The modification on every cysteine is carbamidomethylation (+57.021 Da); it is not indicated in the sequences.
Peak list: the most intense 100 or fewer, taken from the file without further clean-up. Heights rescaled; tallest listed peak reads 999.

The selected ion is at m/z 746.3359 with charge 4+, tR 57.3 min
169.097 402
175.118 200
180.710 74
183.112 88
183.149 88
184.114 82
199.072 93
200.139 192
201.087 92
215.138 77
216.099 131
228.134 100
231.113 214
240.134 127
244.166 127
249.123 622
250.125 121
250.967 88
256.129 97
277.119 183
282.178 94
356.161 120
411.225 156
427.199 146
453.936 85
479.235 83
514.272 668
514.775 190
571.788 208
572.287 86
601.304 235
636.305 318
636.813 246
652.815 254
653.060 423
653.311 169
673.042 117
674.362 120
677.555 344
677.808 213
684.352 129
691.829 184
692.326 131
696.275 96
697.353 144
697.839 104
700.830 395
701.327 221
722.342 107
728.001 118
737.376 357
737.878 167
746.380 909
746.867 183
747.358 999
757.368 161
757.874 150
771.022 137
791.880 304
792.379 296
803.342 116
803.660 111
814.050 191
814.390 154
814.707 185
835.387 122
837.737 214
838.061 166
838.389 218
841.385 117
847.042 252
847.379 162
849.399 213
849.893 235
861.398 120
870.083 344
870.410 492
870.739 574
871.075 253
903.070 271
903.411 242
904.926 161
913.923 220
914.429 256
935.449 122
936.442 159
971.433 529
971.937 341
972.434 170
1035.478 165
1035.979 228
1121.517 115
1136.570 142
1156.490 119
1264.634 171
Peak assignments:
175.118  y1
601.304  y6
514.272  y10(2+)
571.788  y11(2+)
636.305  y12(2+)
700.830  y13(2+)
757.368  y14(2+)
277.119  b2
691.829  y13-H2O(2+)
791.880  y15-H3PO4(2+)
849.399  y16-H3PO4(2+)
913.923  y17-H3PO4(2+)
971.433  y18-H3PO4(2+)
1035.478  y19-H3PO4(2+)
356.161  b3-H2O
427.199  b4-H2O
249.123  a2
282.178  internal PAL
411.225  internal PALE
250.125  a2 iso1
514.775  y10(2+) iso1
572.287  y11(2+) iso1
692.326  y13-H2O(2+) iso1
701.327  y13(2+) iso1
757.874  y14(2+) iso1
792.379  y15-H3PO4(2+) iso1
849.893  y16-H3PO4(2+) iso1
914.429  y17-H3PO4(2+) iso1
971.937  y18-H3PO4(2+) iso1
972.434  y18-H3PO4(2+) iso2
1035.979  y19-H3PO4(2+) iso1
What it could be:
* EFPALEQKDEDS[Phospho]LEEDAQRAPGSGQR	0.99
Elemental formula: C120H189N36O51P
Theoretical neutral mass: 2981.3040 Da
Error: +3.5 ppm
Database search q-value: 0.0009
Observed mass: 2981.314 Da
Order not fixed by the main ion series: E1-F2, P3-S12, A17-A20, P21-Q25

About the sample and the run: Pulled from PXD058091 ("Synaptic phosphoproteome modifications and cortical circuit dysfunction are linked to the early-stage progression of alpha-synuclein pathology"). Taxonomy: Mus musculus. Sample details: strain: C57; material: sensorimotor cortex homogenate; treatment: alpha-synuclein preformed fibrils; time: 3 months post-injection; extract: phosphopeptide enrichment (PolyMAC). The digestion used trypsin. Instrument: Orbitrap Fusion Lumos; fragmentation: HCD.